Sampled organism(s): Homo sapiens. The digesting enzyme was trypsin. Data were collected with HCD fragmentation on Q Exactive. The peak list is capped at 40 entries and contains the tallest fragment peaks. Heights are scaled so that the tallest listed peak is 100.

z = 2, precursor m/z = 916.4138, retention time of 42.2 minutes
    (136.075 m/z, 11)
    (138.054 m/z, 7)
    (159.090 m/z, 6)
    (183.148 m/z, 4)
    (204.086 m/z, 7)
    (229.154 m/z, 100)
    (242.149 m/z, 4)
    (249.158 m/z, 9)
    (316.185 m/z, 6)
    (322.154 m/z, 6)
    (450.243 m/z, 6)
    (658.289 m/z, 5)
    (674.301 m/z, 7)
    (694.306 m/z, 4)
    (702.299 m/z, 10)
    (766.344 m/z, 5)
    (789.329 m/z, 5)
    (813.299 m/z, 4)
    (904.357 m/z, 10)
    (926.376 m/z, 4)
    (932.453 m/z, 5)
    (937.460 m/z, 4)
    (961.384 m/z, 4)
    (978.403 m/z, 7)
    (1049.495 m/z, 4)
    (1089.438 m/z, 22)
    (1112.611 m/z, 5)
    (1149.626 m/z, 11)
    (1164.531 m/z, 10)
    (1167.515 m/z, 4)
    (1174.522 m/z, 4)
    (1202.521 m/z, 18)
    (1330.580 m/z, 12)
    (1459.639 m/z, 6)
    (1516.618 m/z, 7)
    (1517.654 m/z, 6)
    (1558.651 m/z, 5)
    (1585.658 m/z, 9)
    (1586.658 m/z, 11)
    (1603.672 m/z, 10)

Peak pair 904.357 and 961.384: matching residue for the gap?
The spacing comes out at 57.027. That corresponds to glycine (G), residue mass 57.021.

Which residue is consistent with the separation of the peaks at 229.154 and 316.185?
With a residue mass of 87.032, serine (S) matches the gap of 87.031.

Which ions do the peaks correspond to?
136.075 immonium Y, 229.154 y2, 242.149 internal-QL, 249.158 a2, 316.185 y3, 674.301 a6, 702.299 b6, 789.329 b7, 904.357 b8, 961.384 b9, 1089.438 b10, 1174.522 a11, 1202.521 b11, 1330.580 b12, 1585.658 b15-H2O, 1586.658 b15-NH3, 1603.672 b15

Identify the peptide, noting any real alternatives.
YLC(+57.02)GAHSDGQLQEGSPI
Probability: 99%

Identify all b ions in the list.
b6, b7, b8, b9, b10, b11, b12 and b15.

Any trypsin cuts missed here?
None.